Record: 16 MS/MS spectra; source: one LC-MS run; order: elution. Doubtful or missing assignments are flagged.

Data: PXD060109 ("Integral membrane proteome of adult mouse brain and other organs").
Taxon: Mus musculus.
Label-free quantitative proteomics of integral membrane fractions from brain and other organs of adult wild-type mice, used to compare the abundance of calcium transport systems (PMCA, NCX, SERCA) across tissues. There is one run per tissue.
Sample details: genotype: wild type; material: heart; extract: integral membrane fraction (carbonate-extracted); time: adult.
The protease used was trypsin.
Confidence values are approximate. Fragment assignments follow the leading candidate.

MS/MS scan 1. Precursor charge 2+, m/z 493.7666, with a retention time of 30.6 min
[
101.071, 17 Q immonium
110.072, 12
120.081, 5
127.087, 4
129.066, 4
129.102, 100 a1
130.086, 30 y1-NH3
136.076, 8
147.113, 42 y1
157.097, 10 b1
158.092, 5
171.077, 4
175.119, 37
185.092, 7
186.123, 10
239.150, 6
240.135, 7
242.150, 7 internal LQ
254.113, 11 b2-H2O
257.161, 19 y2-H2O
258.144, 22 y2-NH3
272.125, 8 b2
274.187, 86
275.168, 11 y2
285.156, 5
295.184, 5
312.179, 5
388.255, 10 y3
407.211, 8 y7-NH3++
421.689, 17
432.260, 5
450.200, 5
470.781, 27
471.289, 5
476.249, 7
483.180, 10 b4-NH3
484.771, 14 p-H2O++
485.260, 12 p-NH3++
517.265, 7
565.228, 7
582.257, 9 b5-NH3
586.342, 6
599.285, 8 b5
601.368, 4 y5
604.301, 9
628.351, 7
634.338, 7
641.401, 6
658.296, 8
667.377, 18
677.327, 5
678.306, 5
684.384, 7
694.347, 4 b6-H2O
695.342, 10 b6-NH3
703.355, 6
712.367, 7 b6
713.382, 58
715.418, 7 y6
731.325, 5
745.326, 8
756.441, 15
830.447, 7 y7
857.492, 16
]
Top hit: [Formyl]-KDNNVLQK (confidence 0.90)

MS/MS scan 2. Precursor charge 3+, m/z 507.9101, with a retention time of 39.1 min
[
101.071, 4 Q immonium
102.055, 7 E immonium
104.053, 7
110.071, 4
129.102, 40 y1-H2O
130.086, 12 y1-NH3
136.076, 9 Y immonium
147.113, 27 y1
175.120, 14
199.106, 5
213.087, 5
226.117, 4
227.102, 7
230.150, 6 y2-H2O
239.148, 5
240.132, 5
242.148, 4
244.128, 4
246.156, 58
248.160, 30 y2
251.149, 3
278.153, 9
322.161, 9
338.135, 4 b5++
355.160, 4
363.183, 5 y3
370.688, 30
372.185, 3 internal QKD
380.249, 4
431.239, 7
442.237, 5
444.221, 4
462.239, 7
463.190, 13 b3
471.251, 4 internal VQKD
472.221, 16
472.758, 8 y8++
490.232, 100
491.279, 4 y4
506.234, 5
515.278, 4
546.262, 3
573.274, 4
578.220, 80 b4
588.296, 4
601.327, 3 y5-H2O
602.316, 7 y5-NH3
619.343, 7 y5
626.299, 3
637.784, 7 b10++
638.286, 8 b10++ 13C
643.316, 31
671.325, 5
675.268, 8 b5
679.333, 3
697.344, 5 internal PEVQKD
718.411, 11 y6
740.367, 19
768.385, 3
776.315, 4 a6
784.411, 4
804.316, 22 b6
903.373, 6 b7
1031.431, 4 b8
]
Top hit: [Formyl]-RYDDPEVQKDTK (confidence 0.75) or none of these (confidence 0.25)

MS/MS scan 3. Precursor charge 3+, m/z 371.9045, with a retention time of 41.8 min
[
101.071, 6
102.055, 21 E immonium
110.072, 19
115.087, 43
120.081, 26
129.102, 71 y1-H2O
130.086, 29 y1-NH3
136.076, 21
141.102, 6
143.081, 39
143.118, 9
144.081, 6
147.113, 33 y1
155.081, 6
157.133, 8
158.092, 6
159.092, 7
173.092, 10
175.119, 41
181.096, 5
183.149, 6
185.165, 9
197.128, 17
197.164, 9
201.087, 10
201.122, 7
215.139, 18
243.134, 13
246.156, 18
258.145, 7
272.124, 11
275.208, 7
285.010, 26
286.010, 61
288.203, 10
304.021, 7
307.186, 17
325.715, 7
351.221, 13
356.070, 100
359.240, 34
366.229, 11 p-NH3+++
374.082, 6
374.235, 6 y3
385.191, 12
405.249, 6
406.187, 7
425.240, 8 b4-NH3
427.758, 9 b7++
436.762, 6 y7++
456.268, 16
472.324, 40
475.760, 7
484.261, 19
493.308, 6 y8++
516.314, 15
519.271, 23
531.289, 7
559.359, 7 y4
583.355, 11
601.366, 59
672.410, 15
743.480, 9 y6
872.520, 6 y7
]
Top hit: KIEALK[Carbamidomethyl]NLK (confidence 0.40) or none of these (confidence 0.60)

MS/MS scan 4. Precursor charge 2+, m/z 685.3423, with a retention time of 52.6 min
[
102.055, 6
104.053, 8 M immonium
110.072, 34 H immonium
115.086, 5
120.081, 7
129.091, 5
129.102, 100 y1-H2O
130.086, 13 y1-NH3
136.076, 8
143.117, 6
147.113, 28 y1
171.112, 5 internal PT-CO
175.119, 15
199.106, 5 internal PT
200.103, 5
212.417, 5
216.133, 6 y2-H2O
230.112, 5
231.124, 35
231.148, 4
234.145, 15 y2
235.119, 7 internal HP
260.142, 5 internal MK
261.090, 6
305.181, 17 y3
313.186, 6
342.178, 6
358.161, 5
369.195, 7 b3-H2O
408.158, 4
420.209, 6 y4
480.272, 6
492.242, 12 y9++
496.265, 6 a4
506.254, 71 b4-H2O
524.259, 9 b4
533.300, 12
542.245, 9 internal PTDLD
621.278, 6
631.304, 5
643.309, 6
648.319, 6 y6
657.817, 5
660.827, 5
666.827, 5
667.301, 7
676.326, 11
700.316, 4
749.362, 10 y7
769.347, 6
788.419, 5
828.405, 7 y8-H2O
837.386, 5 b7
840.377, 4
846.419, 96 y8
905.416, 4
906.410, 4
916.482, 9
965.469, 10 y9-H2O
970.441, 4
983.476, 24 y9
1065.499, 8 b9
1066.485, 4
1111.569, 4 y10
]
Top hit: [Formyl]-VMKHPTDLDASK (confidence 0.85) or none of these (confidence 0.15)

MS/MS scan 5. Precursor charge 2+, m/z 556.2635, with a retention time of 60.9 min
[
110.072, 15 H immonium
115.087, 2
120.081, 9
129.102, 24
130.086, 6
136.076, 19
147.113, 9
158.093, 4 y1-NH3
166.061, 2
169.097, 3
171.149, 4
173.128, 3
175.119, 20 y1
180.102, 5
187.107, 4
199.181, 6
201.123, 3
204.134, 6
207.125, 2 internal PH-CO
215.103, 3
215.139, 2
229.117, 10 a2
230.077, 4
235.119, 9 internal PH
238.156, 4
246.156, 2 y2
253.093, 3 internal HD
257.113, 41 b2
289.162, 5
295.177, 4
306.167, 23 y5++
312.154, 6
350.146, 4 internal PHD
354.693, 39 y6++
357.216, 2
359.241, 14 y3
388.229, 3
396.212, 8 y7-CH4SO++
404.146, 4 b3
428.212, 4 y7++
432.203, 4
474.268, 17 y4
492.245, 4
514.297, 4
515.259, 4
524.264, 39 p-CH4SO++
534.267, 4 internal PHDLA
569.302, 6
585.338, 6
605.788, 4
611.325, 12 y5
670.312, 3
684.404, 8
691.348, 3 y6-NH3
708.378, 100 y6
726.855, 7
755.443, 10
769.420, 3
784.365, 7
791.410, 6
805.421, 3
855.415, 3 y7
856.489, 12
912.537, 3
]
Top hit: [Formyl]-DLM[Oxidation]PHDLAR (confidence 0.85) or none of these (confidence 0.15)

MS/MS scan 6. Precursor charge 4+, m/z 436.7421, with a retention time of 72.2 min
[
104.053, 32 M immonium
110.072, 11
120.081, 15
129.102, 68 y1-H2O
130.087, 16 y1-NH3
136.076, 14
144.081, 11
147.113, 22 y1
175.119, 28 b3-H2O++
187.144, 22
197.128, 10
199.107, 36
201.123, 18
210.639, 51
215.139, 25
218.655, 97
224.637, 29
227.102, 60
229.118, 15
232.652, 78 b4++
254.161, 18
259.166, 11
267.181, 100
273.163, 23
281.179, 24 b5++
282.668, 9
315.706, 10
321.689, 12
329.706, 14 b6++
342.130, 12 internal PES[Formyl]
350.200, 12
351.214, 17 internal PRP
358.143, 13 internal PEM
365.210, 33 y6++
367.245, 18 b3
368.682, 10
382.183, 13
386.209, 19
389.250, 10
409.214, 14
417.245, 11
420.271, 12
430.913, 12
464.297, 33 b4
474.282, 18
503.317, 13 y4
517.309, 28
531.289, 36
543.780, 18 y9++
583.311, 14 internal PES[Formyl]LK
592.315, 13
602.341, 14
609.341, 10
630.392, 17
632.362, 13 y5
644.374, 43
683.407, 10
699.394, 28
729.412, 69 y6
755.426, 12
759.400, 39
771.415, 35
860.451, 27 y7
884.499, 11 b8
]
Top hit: LPRPPPPEMPES[Formyl]LKK (confidence 0.85) or none of these (confidence 0.15)

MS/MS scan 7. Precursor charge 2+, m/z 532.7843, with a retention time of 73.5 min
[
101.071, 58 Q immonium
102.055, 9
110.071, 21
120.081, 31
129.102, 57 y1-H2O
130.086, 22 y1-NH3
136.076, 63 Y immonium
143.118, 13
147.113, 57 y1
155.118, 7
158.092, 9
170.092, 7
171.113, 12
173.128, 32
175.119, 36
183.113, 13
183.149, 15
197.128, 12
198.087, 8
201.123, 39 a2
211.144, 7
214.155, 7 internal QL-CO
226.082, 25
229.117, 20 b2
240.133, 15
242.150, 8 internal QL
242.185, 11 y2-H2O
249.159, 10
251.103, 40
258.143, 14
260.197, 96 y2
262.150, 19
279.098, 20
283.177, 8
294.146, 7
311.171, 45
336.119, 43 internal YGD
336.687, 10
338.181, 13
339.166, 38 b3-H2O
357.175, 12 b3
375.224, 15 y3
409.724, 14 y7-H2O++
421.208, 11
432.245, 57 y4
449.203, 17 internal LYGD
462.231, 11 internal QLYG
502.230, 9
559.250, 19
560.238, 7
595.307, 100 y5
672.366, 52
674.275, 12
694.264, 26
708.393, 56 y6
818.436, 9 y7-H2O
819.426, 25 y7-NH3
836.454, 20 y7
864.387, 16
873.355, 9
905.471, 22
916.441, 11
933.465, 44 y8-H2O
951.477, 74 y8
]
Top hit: IS[Formyl]QLYGDLK (confidence 0.80) or [Formyl]-ISQLYGDLK (confidence 0.10)

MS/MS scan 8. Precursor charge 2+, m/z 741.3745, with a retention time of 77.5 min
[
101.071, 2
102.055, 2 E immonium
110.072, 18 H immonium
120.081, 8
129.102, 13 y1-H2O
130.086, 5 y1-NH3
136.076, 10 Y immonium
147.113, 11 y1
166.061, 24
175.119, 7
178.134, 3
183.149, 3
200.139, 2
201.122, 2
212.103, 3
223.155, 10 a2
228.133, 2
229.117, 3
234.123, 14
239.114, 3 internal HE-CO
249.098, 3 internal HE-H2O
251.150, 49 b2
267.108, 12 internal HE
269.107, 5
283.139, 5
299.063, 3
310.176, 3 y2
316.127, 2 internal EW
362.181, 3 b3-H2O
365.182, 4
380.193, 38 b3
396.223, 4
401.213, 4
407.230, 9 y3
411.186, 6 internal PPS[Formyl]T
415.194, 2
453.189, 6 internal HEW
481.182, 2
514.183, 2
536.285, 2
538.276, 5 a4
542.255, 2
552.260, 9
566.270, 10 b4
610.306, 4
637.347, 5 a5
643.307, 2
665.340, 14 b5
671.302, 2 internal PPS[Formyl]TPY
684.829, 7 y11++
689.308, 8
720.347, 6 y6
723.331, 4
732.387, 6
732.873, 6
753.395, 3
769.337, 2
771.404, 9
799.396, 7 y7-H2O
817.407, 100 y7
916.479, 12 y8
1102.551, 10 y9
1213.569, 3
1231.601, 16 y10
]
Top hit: IHEWVPPS[Formyl]TPYK (confidence 0.55) or IHEWVPPST[Formyl]PYK (confidence 0.30)

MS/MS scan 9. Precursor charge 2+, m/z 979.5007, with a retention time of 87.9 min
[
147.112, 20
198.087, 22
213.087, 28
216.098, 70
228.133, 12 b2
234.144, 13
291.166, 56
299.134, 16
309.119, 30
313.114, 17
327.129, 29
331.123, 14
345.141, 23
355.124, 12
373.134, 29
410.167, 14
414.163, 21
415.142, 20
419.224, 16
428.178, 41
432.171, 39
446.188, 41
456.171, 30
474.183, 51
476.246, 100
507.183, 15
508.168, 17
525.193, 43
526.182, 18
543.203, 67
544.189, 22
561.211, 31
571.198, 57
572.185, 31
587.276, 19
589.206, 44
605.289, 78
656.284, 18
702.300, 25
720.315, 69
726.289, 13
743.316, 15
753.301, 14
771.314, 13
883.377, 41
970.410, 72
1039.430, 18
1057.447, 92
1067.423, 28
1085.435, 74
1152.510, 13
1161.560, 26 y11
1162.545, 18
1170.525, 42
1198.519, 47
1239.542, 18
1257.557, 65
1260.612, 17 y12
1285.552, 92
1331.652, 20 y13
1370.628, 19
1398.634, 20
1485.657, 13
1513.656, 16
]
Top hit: VQNATLAVANITNADS[Formyl]ATR (confidence 0.20) or VQNATLAVANITNADSAT[Formyl]R (confidence 0.10) or VQNATLAVANIT[Formyl]NADSATR (confidence 0.10) or none of these (confidence 0.60)

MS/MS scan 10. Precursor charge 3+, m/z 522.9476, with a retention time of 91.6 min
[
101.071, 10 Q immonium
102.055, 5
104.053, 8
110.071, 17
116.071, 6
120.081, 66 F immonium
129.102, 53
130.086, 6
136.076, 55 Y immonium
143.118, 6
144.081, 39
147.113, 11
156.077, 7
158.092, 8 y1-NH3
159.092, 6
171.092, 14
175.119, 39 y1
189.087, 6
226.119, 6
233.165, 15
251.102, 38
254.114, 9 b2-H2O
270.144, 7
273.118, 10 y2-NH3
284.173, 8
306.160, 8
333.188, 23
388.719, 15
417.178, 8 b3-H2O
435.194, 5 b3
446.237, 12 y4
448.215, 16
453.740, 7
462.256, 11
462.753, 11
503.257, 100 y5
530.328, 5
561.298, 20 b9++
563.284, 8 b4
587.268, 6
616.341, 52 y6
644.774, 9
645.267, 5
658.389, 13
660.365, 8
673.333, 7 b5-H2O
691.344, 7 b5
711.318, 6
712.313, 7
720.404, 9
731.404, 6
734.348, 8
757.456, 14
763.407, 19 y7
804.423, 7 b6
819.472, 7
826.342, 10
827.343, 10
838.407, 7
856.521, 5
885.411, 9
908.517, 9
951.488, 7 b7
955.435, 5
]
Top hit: [Formyl]-DKYKQIFLGGVDR (confidence 0.75) or none of these (confidence 0.25)

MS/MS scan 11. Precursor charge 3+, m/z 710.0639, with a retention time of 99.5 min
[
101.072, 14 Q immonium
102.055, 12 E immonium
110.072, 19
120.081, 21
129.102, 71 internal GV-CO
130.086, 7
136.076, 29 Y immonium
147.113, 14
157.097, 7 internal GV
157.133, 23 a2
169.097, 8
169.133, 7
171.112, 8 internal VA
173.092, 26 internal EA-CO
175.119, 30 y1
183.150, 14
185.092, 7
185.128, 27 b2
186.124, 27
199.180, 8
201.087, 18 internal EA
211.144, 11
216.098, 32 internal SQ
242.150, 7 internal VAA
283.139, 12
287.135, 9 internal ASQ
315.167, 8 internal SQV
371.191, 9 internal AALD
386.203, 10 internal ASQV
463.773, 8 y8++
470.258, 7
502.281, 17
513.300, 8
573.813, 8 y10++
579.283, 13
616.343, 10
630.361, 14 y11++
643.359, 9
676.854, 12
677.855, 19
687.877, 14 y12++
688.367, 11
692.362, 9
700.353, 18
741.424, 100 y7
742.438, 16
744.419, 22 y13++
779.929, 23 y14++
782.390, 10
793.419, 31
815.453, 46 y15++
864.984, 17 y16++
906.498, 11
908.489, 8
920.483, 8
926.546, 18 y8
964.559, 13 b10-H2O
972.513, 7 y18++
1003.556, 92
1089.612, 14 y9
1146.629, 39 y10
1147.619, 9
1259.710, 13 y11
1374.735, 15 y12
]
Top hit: IASQVAALDLGYK[Carbamidomethyl]PGVEAIR (confidence 0.75) or none of these (confidence 0.25)

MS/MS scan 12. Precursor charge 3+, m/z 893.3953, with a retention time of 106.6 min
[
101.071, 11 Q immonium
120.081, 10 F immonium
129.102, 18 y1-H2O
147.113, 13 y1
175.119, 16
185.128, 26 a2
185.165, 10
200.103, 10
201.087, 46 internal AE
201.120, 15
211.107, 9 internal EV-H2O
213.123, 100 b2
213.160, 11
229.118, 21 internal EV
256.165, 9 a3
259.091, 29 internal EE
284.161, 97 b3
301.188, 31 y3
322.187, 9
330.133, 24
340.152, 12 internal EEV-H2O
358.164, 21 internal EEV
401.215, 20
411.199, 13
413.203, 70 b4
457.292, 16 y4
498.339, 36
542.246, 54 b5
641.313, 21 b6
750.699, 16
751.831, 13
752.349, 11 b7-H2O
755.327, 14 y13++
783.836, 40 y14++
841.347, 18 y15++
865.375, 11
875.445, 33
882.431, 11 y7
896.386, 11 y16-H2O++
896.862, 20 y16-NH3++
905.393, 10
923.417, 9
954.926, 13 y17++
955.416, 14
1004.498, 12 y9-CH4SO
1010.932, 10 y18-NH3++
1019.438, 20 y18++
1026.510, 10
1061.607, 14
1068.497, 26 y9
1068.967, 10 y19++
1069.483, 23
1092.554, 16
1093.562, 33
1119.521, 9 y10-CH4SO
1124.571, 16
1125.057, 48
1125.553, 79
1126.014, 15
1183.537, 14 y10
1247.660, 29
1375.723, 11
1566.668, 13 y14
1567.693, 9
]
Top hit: [Formyl]-ALAEEVEVQDGPNDDGEM[Oxidation]FMRPGK (confidence 0.45) or [Formyl]-ALAEEVEVQDGPNDDGEMFM[Oxidation]RPGK (confidence 0.40)

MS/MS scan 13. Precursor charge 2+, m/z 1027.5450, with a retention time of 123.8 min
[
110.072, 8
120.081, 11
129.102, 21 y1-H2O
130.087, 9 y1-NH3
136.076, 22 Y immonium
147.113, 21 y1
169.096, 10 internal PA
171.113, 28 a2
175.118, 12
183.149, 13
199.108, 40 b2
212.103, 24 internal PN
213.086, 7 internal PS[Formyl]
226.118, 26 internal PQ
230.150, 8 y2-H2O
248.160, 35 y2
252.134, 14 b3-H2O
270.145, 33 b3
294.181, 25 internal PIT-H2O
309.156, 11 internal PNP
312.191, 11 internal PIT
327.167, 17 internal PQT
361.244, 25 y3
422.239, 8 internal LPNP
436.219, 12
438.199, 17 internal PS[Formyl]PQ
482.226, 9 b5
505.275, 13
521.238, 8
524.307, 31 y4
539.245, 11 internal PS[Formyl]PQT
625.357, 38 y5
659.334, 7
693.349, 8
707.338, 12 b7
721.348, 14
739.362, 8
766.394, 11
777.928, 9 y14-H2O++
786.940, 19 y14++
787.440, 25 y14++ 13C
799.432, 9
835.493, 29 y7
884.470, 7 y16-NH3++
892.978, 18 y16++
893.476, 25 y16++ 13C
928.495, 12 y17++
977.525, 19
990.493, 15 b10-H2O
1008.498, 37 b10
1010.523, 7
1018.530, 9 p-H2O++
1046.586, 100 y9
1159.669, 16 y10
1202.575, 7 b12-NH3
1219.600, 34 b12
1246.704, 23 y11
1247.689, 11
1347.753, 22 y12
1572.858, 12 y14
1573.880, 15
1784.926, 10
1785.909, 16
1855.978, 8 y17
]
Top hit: TPAPS[Formyl]PQTSLPNPITYLTK (confidence 0.90)

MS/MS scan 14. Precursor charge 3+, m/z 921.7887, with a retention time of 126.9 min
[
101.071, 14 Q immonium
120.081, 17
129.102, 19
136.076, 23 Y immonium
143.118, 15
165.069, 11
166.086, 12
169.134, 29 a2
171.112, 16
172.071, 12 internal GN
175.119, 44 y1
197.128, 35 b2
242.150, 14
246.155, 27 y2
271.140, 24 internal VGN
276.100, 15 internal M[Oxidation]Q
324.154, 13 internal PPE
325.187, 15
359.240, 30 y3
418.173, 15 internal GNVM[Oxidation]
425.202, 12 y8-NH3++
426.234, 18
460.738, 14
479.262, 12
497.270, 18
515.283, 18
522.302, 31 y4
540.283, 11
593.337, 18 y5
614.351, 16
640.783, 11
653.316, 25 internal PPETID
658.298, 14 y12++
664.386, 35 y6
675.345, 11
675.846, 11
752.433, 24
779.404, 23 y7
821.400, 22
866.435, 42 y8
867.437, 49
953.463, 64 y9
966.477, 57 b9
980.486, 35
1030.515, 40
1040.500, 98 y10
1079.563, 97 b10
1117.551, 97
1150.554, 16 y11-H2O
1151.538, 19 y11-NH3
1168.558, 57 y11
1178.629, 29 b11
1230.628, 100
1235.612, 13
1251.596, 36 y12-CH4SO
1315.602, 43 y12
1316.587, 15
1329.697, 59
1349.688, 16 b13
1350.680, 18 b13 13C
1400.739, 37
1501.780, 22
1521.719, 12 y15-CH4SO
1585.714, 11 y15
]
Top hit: VPPETIDS[Formyl]VIVGNVM[Oxidation]QSSSDAAYLAR (confidence 0.50) or VPPET[Formyl]IDSVIVGNVM[Oxidation]QSSSDAAYLAR (confidence 0.30) or none of these (confidence 0.20)

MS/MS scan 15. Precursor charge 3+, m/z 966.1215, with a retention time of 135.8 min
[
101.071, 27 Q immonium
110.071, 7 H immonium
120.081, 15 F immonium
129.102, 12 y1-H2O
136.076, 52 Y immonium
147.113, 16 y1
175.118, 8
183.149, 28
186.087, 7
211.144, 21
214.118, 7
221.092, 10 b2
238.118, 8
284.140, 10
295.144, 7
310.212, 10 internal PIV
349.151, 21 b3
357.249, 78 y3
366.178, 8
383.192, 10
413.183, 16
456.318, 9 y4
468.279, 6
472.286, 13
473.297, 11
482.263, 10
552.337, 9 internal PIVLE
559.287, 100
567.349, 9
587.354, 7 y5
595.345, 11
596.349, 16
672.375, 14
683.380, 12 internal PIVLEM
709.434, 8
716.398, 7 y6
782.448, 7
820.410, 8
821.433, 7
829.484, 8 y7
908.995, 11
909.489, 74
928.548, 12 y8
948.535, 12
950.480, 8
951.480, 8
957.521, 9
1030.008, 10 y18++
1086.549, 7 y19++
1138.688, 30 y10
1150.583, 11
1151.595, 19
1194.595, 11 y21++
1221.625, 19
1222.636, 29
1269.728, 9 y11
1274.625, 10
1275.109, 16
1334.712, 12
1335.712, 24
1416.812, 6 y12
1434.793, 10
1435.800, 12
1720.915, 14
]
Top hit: YGQC[Carbamidomethyl]SEIC[Carbamidomethyl]GSNHSFMPIVLEMVPLK (confidence 0.99)

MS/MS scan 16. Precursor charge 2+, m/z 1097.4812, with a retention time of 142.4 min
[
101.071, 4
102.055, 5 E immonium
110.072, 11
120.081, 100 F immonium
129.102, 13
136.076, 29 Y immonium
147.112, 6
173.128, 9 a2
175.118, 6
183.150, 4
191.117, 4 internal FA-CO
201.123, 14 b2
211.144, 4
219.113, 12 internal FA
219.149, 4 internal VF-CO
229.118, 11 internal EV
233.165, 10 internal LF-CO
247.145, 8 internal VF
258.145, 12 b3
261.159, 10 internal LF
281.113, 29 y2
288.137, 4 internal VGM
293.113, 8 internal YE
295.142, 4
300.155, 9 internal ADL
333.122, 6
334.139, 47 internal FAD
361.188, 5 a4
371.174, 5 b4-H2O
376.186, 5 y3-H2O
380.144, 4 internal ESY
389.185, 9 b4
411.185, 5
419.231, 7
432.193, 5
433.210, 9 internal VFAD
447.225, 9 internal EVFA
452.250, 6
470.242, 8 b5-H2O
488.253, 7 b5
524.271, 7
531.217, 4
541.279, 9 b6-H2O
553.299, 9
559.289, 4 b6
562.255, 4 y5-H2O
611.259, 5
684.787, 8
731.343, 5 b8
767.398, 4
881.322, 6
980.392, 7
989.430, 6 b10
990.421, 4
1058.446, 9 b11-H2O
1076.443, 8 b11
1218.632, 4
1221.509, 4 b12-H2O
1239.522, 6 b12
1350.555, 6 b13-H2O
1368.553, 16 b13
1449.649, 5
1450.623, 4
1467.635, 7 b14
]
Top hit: TVGMVAGDEESYEVFADLFD (confidence 0.99)